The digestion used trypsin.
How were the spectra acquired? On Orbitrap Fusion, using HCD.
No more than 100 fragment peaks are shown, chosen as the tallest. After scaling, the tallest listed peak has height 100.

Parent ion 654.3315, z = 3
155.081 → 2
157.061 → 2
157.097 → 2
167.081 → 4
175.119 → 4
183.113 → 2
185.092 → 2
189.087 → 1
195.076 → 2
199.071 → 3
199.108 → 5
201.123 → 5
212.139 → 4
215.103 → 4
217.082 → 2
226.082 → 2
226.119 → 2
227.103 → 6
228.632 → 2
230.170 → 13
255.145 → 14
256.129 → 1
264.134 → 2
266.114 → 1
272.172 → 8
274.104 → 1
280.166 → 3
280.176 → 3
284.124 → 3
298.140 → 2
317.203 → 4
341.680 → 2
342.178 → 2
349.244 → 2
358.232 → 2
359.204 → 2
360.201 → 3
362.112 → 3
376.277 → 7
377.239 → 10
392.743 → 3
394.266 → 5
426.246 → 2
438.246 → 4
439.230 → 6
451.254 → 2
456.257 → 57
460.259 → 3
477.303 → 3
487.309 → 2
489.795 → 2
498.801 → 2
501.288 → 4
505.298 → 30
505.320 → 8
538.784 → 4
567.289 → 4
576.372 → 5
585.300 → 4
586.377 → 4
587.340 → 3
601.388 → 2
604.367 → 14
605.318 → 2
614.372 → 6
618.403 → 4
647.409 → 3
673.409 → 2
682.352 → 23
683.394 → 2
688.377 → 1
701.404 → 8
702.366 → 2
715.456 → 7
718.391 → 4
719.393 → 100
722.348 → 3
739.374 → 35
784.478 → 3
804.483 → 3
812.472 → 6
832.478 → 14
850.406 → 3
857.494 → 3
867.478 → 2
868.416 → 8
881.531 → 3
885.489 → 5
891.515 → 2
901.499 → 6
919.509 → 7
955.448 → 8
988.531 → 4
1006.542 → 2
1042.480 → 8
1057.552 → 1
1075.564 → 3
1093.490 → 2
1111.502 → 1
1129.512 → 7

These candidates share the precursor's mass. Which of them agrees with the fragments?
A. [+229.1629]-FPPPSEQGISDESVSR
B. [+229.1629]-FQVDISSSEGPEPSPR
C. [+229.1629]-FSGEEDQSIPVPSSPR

The answer is B, [+229.1629]-FQVDISSSEGPEPSPR.

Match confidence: 0.99
Labelled peaks:
- 175.119: y1
- 272.172: y2
- 359.204: y3
- 456.257: y4
- 228.632: y4++
- 585.300: y5
- 682.352: y6
- 341.680: y6++
- 739.374: y7
- 868.416: y8
- 955.448: y9
- 1042.480: y10
- 1129.512: y11
- 377.239: b1
- 505.298: b2
- 604.367: b3
- 719.393: b4
- 832.478: b5
- 919.509: b6
- 1006.542: b7
- 255.145: y2-NH3
- 342.178: y3-NH3
- 438.246: y4-H2O
- 439.230: y4-NH3
- 567.289: y5-H2O
- 722.348: y7-NH3
- 850.406: y8-H2O
- 1111.502: y11-H2O
- 587.340: b3-NH3
- 702.366: b4-NH3
- 901.499: b6-H2O
- 988.531: b7-H2O
- 1075.564: b8-H2O
- 349.244: a1
- 477.303: a2
- 576.372: a3
- 804.483: a5
- 891.515: a6
- 155.081: internal GP
- 157.097: internal PS-CO
- 167.081: internal PS-H2O
- 183.113: internal IS-H2O
- 185.092: internal PS
- 189.087: internal SE-CO
- 199.071: internal SE-H2O
- 199.108: internal PE-CO
- 201.123: internal IS
- 215.103: internal VD
- 217.082: internal SE
- 227.103: internal PE
- 266.114: internal EGP-H2O
- 274.104: internal SEG
- 284.124: internal EGP
- 230.170: tag ion